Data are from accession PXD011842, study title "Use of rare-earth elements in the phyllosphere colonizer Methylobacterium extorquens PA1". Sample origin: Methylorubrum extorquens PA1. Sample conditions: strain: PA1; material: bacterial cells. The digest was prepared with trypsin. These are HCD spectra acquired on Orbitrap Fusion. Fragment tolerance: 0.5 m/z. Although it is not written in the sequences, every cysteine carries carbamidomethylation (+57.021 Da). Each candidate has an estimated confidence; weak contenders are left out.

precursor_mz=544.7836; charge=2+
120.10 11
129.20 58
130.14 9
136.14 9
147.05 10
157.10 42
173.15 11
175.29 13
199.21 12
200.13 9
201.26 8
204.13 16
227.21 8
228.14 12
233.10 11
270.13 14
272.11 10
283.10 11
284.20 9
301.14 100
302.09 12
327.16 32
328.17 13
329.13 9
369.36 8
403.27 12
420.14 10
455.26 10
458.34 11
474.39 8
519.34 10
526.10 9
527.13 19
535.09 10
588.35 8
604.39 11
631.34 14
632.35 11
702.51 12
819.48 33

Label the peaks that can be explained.
m/z 147.05: y1
m/z 204.13: y2
m/z 301.14: y3
m/z 631.34: y6
m/z 819.48: y8
m/z 157.10: b1
m/z 270.13: b2
m/z 327.16: b3
m/z 458.34: b4
m/z 283.10: y3-H2O
m/z 129.20: a1

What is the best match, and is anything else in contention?
(carb)-ILGMCAVPGK
Confidence: 0.90